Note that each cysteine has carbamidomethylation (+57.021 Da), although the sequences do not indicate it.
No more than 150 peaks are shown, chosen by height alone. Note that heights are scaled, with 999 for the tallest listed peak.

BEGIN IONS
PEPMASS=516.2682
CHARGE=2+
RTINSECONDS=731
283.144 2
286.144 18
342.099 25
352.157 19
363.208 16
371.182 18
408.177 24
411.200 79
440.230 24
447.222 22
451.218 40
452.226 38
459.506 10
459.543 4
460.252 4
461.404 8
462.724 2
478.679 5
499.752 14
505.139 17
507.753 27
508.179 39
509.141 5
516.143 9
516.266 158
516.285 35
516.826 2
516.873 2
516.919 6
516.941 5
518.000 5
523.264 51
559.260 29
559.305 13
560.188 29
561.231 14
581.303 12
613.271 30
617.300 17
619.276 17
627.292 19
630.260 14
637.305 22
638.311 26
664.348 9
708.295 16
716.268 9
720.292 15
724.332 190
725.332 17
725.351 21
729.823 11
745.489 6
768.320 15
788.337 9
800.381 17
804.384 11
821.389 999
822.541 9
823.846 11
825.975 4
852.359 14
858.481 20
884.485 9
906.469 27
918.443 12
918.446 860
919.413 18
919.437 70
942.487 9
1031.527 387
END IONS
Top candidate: LPPSNAYNR 99%
Modified residues: none; Molecular formula: C45H70N14O14; Theoretical neutral mass: 1030.5196 Da; Explained intensity: 53%; Cleavages seen: 5 of 8; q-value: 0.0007; Protein: Citrate synthase (CHLRE_03g149100v5, A0A2K3DVJ7); Position in protein: 479-487; Residues whose order the peaks leave open: A6-R9
What each peak is: 523.264 y4, 637.305 y5 +N, 724.332 y6 +S, 821.389 y7 +P, 411.200 y7^2, 918.443 y8 +P, 451.218 y8-17^2, 725.351 b7-18, 507.753 prec-17^2, 516.266 prec^2, 1031.527 prec, 725.332 y6 isotope

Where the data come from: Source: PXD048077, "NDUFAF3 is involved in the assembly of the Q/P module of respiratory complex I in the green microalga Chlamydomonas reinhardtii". The sample was prepared from Chlamydomonas reinhardtii. Sample conditions: material: purified mitochondria; extract: immunoprecipitation eluate. Peptides were produced with trypsin as the protease. Data acquired on Q Exactive.